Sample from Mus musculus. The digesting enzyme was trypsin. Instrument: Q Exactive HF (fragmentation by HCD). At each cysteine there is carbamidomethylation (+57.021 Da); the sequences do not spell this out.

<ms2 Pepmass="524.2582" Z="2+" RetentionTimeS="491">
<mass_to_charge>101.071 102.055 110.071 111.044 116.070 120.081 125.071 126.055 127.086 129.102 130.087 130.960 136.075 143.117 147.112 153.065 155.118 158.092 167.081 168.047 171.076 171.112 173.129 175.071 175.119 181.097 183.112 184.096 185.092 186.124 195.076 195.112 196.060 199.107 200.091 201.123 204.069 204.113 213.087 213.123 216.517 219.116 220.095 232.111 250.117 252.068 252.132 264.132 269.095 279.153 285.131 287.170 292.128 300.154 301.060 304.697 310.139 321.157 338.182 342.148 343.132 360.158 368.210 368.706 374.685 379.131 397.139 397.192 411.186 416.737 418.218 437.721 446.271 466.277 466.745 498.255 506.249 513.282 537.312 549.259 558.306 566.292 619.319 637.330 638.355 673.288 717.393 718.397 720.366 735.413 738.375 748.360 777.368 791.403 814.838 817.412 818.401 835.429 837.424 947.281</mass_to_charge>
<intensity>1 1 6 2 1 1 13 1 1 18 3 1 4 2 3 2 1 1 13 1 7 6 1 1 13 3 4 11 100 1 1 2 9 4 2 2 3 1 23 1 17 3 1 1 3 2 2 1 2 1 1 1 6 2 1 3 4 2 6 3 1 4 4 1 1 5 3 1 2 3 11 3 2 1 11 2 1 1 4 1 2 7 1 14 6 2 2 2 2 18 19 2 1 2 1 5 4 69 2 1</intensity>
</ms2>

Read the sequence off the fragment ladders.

The precursor ion (m/z 524.2582, charge 2+) has a neutral mass of 1046.502 Da.

y ladder from the C-terminus, baseline water + proton = 19.018:
y1 175.119: +156.101 = R
y2 338.182: +163.063 = Y
y? 566.292: +228.110 = a gap (could be D + L/I, or E + V, or M + P, in either order)
y? 637.330: +71.038 = A
y? 738.375: +101.045 = T
y? 835.429: +97.054 = P
The last y ion falls 212.08 short of MH+, which corresponds to a gap (could be D + P, in either order)

b-ion ladder, read starting at the N-terminus, from a single proton (1.007):
b2 213.087: +212.080 = a gap (could be D + P, in either order)
b3 310.139: +97.052 = P
b4 411.186: +101.047 = T

So far the sequence reads <212.080>PTA<228.110>YR, with masses in place of the unread parts.

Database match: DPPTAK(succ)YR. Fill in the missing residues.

212.080: DP, 212.080 by calculation
228.110: K(succ), 228.111 by calculation
Total: 1046.503 Da calculated, 1046.502 Da from the precursor.

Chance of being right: 0.99
Assigned peaks: 185.092 is a2, 835.429 is y6, 213.087 is b2, 738.375 is y5, 637.330 is y4, 175.119 is y1, 466.745 is y7++, 418.218 is y6++, 566.292 is y3, 338.182 is y2, 171.112 is internal PT-CO, 292.128 is b3-H2O, 817.412 is y6-H2O, 310.139 is b3, 136.075 is Y immonium, 199.107 is internal PT, 818.401 is y6-NH3, 181.097 is internal PT-H2O, 720.366 is y5-H2O, 498.255 is internal PTAK(succ), 321.157 is y2-NH3, 411.186 is b4, 195.112 is internal PP, 300.154 is internal AK(succ), 158.092 is y1-NH3, 195.076 is b2-H2O, 619.319 is y4-H2O